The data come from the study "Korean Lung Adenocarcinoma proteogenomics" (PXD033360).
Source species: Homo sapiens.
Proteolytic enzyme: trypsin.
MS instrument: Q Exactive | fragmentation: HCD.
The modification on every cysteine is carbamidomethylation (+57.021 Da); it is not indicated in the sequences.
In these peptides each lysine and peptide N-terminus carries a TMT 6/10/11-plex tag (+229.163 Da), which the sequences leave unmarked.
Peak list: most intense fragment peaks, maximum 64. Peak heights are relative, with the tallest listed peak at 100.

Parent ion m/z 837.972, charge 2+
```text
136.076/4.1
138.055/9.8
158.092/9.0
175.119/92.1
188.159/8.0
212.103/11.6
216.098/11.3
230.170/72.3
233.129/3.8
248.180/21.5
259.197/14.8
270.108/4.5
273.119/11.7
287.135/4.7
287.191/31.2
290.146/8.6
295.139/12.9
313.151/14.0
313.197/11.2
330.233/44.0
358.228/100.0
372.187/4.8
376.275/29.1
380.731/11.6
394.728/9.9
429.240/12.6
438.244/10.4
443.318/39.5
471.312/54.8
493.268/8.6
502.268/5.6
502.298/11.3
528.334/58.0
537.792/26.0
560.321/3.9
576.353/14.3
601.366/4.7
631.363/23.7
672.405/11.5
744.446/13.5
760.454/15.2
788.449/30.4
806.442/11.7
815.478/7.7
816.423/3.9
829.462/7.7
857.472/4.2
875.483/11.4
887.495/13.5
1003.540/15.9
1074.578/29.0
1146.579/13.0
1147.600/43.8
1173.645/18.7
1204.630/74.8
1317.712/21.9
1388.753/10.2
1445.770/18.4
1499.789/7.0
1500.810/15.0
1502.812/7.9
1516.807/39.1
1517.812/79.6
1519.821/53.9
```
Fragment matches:
m/z 136.076: immonium Y
m/z 158.092: y1-17
m/z 175.119: y1
m/z 216.098: int SQ
m/z 230.170: tag ion
m/z 259.197: a1
m/z 273.119: y2-17
m/z 287.135: int SQA
m/z 287.191: b1
m/z 290.146: y2
m/z 330.233: a2
m/z 358.228: b2
m/z 372.187: y3-17
m/z 443.318: a3
m/z 471.312: b3
m/z 502.298: y4
m/z 528.334: b4
m/z 601.366: y5
m/z 672.405: y6
m/z 760.454: a6
m/z 788.449: b6
m/z 829.462: parent-17(2+)
m/z 857.472: b7-18
m/z 875.483: b7
m/z 887.495: y8
m/z 1003.540: b8
m/z 1074.578: b9
m/z 1147.600: y10
m/z 1173.645: b10
m/z 1204.630: y11
m/z 1317.712: y12
m/z 1388.753: y13
Top hit: GAIGPYSQAVLVDR - high
Mods: only the fixed ones
Elemental formula: C72[13C]4H124N19[15N]O22
Explained intensity: 63%
Bond coverage: 11 of 13
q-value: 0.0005
Observed mass: 1673.929 Da
Residues the ladder does not order: P5-Y6, L11-V12